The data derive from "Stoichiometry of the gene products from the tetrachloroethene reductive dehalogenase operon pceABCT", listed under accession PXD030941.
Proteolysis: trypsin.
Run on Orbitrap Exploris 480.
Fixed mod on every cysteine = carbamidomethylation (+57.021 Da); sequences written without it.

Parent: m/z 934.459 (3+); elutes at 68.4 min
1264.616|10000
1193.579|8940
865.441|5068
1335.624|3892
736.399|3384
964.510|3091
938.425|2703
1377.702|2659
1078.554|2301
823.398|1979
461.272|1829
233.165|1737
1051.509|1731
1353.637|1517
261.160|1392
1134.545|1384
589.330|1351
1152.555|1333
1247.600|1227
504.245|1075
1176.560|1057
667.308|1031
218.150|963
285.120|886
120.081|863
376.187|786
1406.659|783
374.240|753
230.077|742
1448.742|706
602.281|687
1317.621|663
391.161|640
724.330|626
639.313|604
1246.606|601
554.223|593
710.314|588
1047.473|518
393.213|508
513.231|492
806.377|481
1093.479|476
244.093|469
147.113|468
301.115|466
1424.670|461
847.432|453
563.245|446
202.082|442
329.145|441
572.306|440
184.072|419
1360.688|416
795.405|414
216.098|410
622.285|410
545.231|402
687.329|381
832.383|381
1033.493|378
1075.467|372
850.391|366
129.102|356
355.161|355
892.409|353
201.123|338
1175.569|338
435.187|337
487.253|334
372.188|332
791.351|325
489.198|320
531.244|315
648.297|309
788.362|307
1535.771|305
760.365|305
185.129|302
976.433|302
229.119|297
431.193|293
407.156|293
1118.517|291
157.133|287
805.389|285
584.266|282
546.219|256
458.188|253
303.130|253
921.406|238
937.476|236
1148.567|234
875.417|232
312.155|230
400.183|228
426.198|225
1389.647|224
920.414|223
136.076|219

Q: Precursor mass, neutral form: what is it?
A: 2800.355 Da, the result of (m/z minus 1.00728) times 3.

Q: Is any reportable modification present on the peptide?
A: Yes, the peptide is modified: deamidation on N16.

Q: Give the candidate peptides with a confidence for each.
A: IFDQYGVDITNSALAN[Deamidated]NVEFQSGVAK 0.95

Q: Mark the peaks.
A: y_1 147.113, y_2 218.150, y_4 374.240, y_5 461.272, y_6 589.330, y_7 736.399, y_8 865.441, y_9 964.510, y_10 1078.554, y_11 1193.579, y_12 1264.616, y_13 1377.702, y_14 1448.742, y_15 1535.771, b_2 261.160, b_3 376.187, b_4 504.245, b_5 667.308, b_6 724.330, b_7 823.398, b_8 938.425, b_9 1051.509, b_10 1152.555, b_12 1353.637, b_13 1424.670, y_1-H2O 129.102, y_2-NH3 201.123, y_6-NH3 572.306, y_8-H2O 847.432, y_11-H2O 1175.569, y_11-NH3 1176.560, y_12-H2O 1246.606, y_12-NH3 1247.600, b_7-H2O 805.389, b_7-NH3 806.377, b_8-H2O 920.414, b_8-NH3 921.406, b_9-H2O 1033.493, b_10-H2O 1134.545, b_12-H2O 1335.624, b_13-H2O 1406.659, a_2 233.165, a_5 639.313, a_7 795.405, int(AL-CO) 157.133, int(NS-H2O) 184.072, int(AL) 185.129, int(NS) 202.082, int(TN) 216.098, int(DI) 229.119, int(N[Deamidated]N) 230.077, int(DQ) 244.093, int(TNS-H2O) 285.120, int(AN[Deamidated]N) 301.115, int(TNS) 303.130, int(N[Deamidated]NV) 329.145, int(QSGV) 372.188, int(FDQ) 391.161, int(AN[Deamidated]NV) 400.183, int(DQY) 407.156, int(YGVD) 435.187, int(N[Deamidated]NVE) 458.188, int(FDQY) 554.223, immonium F 120.081, immonium Y 136.076